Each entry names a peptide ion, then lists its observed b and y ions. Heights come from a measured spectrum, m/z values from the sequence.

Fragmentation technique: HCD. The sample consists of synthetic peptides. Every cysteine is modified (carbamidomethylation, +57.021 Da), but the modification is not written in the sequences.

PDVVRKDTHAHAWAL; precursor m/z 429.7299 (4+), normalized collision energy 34
132.102 / 100 <y1>
203.139 / 27 <y2>
213.087 / 23 <b2>
284.166 / 2 <b5++>
312.155 / 8 <b3>
350.189 / 2 <b9+++>
373.868 / 2 <b10+++>
405.727 / 7 <b7++>
411.224 / 5 <b4>
419.555 / 40 <b11+++>
443.234 / 18 <b12+++>
505.260 / 6 <b13+++>
524.780 / 11 <b9++>
528.939 / 4 <b14+++>
560.299 / 20 <b10++>
628.828 / 30 <b11++>
664.347 / 35 <b12++>
757.387 / 2 <b13++>
810.447 / 6 <b7>
1048.553 / 3 <b9>
1119.591 / 5 <b10>

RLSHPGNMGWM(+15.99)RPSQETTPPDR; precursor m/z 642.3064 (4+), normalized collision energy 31
175.119 / 17 <y1>
242.629 / 8 <y4++>
247.645 / 6 <b4++>
296.172 / 2 <b5++>
324.682 / 13 <b6++>
357.224 / 3 <b3>
381.704 / 31 <b7++>
387.199 / 4 <y3>
447.224 / 13 <b8++>
475.735 / 8 <b9++>
484.251 / 22 <y4>
494.283 / 100 <b4>
585.299 / 9 <y5>
627.626 / 5 <b16+++>
661.309 / 3 <b17+++>
691.647 / 63 <y18+++>
715.838 / 5 <y12++>
808.878 / 5 <y13++>
815.389 / 3 <y7>
837.389 / 30 <y14++>
902.909 / 8 <y15++>
959.930 / 6 <y16++>
988.441 / 9 <y17++>
1127.533 / 4 <y10>

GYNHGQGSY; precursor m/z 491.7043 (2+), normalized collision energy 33
182.081 / 100 <y1>
269.113 / 20 <y2>
472.194 / 13 <b4>
529.215 / 16 <b5>
657.274 / 21 <b6>
714.295 / 25 <b7>
762.317 / 6 <y7>
801.327 / 22 <b8>

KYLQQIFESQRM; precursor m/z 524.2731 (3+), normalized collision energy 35
150.058 / 51 <y1>
261.129 / 4 <y4++>
267.158 / 20 <b4++>
292.166 / 7 <b2>
306.159 / 10 <y2>
331.187 / 16 <b5++>
387.729 / 2 <b6++>
399.184 / 7 <y6++>
405.250 / 19 <b3>
434.218 / 15 <y3>
455.726 / 1 <y7++>
521.250 / 98 <y4>
525.785 / 1 <b8++>
533.308 / 27 <b4>
650.293 / 93 <y5>
661.367 / 54 <b5>
774.451 / 23 <b6>
797.361 / 100 <y6>
910.445 / 8 <y7>
921.519 / 2 <b7>
1038.504 / 1 <y8>

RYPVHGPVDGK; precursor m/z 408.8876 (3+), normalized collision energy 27
147.113 / 10 <y1>
204.134 / 68 <y2>
209.116 / 5 <b3++>
209.618 / 1 <y4++>
258.145 / 4 <y5++>
258.650 / 1 <b4++>
286.656 / 3 <y6++>
319.161 / 16 <y3>
320.172 / 20 <b2>
327.180 / 35 <b5++>
355.185 / 19 <y7++>
355.690 / 45 <b6++>
404.217 / 6 <b7++>
404.719 / 3 <y8++>
417.224 / 2 <b3>
418.230 / 5 <y4>
453.246 / 1 <y9++>
453.751 / 13 <b8++>
511.264 / 91 <b9++>
515.282 / 22 <y5>
516.293 / 100 <b4>
534.777 / 1 <y10++>
539.775 / 10 <b10++>
572.304 / 53 <y6>
653.352 / 22 <b5>
709.363 / 8 <y7>
710.373 / 15 <b6>
808.431 / 1 <y8>
905.484 / 1 <y9>

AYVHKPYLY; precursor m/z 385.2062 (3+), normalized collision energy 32
182.081 / 100 <y1>
235.108 / 34 <b2>
295.165 / 13 <y2>
334.176 / 3 <b3>
410.721 / 20 <y6++>
460.255 / 8 <y7++>
471.235 / 10 <b4>
555.281 / 17 <y4>
599.330 / 7 <b5>
683.376 / 12 <y5>
820.435 / 7 <y6>

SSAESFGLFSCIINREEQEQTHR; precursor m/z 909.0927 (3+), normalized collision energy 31
175.071 / 14 <b2>
175.119 / 17 <y1>
207.116 / 3 <y3++>
246.108 / 2 <b3>
312.178 / 3 <y2>
375.151 / 8 <b4>
413.226 / 2 <y3>
462.183 / 8 <b5>
541.284 / 7 <y4>
606.789 / 3 <y9++>
663.811 / 8 <y10++>
670.327 / 3 <y5>
720.353 / 11 <y11++>
776.895 / 8 <y12++>
798.385 / 6 <y6>
856.910 / 25 <y13++>
927.428 / 2 <y7>
1056.470 / 2 <y8>
1132.547 / 100 <y18++>
1276.103 / 15 <y21++>

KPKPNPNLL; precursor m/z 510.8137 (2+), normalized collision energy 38
132.102 / 32 <y1>
226.155 / 70 <b2>
245.186 / 33 <y2>
331.703 / 20 <b6++>
354.250 / 20 <b3>
388.724 / 35 <b7++>
445.266 / 14 <b8++>
451.303 / 3 <b4>
456.282 / 26 <y4>
565.346 / 66 <b5>
667.377 / 18 <y6>
776.441 / 100 <b7>
795.472 / 12 <y7>
889.525 / 20 <b8>
892.525 / 24 <y8>

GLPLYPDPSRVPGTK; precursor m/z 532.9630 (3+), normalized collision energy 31
147.113 / 4 <y1>
171.113 / 6 <b2>
248.160 / 1 <y2>
268.166 / 3 <b3>
381.250 / 1 <b4>
402.235 / 7 <y4>
421.248 / 100 <y8++>
478.762 / 5 <y9++>
501.303 / 1 <y5>
527.288 / 83 <y10++>
608.820 / 98 <y11++>
657.404 / 1 <y6>
665.362 / 21 <y12++>
713.888 / 33 <y13++>
744.436 / 2 <y7>
841.489 / 25 <y8>
956.516 / 5 <y9>
1053.569 / 22 <y10>
1216.632 / 3 <y11>